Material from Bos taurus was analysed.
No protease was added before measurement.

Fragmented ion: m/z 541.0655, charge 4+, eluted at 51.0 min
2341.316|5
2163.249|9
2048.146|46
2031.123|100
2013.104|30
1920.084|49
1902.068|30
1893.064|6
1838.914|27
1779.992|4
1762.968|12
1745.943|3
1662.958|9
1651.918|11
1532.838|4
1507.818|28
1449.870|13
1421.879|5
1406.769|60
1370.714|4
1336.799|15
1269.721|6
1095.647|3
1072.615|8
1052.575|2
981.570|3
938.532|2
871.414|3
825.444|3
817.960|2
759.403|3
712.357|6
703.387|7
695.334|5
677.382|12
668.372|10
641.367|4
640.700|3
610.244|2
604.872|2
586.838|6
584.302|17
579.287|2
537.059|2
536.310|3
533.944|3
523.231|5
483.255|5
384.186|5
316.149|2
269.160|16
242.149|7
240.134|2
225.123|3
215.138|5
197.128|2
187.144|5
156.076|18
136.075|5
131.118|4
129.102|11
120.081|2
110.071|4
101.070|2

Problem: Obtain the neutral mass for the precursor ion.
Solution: (m/z − 1.00728) × 4 = 2160.233 Da.

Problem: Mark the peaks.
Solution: Q immonium (101.070) | H immonium (110.071) | y1+ (156.076) | b2-NH3+ (225.123) | b2+ (242.149) | y2+ (269.160) | int(TVD) (316.149) | y3+ (384.186) | y4+ (483.255) | y5+ (584.302) | b10++ (604.872) | y16+++ (640.700) | y6-NH3+ (695.334) | y6+ (712.357) | y7+ (825.444) | b16-NH3++ (938.532) | b8+ (981.570) | y9+ (1052.575) | b11+ (1336.799) | a12+ (1421.879) | b12+ (1449.870) | y13-NH3+ (1532.838) | y14+ (1662.958) | b16+ (1893.064) | y16-H2O+ (1902.068) | y16+ (1920.084) | y17-NH3+ (2031.123) | y17+ (2048.146)

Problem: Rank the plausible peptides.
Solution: IQEKLQQLKVQIQTVDIH (99%)